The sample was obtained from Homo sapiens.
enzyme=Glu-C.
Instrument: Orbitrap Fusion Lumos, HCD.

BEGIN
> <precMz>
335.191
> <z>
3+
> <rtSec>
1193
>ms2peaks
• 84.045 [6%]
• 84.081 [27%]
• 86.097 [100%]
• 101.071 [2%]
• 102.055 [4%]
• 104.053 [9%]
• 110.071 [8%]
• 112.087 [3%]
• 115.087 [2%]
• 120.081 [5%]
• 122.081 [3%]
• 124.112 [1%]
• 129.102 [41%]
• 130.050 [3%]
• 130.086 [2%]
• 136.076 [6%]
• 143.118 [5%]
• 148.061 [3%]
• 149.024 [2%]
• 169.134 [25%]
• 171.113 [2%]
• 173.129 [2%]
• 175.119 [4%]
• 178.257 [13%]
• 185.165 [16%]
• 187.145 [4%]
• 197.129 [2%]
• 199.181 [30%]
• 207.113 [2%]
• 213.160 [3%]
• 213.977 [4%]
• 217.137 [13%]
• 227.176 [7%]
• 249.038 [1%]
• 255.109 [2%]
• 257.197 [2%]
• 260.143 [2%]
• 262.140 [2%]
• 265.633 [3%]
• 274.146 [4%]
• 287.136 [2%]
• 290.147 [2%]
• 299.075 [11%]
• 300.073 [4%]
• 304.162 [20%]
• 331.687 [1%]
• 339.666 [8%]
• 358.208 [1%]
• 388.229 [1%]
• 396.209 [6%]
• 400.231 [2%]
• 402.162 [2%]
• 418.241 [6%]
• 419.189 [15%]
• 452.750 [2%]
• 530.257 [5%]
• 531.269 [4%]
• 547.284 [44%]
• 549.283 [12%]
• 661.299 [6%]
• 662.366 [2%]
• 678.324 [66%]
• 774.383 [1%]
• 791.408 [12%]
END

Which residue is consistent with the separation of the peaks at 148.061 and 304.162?
Here the gap is 156.101, a match for arginine (R) with its residue mass of 156.101.

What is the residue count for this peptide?
A total of 8 residues.

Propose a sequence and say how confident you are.
VLLMKDRE
Estimated probability: 0.99

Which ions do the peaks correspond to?
E-H2O immonium at 84.045; K-NH3 immonium at 84.081; L/I immonium at 86.097; E immonium at 102.055; M immonium at 104.053; R-NH3 immonium at 112.087; y1-H2O at 130.050; y1 at 148.061; a2 at 185.165; int LL-CO at 199.181; b2 at 213.160; int LL at 227.176; int MK at 260.143; y4-NH3²⁺ at 265.633; y4²⁺ at 274.146; y2-NH3 at 287.136; y2 at 304.162; y5²⁺ at 339.666; y6²⁺ at 396.209; int KDR at 400.231; y3-NH3 at 402.162; y3 at 419.189; y7²⁺ at 452.750; y4-NH3 at 530.257; int MKDR at 531.269; y4 at 547.284; y5-NH3 at 661.299; y5 at 678.324; y6-NH3 at 774.383; y6 at 791.408

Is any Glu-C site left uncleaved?
No site was missed.

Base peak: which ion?
That peak, m/z 86.097, is L/I immonium: the immonium ion of leucine or isoleucine.

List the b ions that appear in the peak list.
b2.